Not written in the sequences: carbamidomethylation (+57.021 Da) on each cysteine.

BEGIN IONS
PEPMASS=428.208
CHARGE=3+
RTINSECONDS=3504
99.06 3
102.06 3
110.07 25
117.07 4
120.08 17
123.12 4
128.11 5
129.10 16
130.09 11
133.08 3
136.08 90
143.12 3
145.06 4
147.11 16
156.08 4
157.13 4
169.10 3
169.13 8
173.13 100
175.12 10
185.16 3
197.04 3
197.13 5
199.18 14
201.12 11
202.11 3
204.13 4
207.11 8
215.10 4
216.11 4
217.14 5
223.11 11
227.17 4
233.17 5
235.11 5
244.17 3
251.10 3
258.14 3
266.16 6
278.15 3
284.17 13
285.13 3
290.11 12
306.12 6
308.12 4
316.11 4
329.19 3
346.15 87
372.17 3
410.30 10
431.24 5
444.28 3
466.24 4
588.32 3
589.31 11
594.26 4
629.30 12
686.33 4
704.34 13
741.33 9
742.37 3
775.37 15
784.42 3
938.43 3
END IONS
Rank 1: SLGSYADGTFHK [99%]
Mods: none
Matched intensity: 61%
Observed mass: 1281.602 Da
Residues whose order the peaks leave open: S1-L2, G8-T9
Interpreted peaks: 110.07 (immonium H); 117.07 (internal GS-CO); 120.08 (immonium F); 129.10 (y1-H2O); 130.09 (y1-NH3); 136.08 (immonium Y); 145.06 (internal GS); 147.11 (y1); 173.13 (a2); 201.12 (b2); 207.11 (internal YA-CO); 223.11 (internal SY-CO); 235.11 (internal YA); 251.10 (internal SY); 258.14 (b3); 266.16 (y2-H2O); 284.17 (y2); 285.13 (internal FH); 290.11 (internal GSY-H2O); 308.12 (internal GSY); 431.24 (y3); 589.31 (y5); 686.33 (y6-H2O); 704.34 (y6); 775.37 (y7); 938.43 (y8)

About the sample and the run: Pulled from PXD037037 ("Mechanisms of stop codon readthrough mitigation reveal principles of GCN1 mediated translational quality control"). Species listed for the study: Caenorhabditis elegans and Homo sapiens. The peptides result from digestion with trypsin. The spectra come from Q Exactive HF, and fragmentation was by HCD.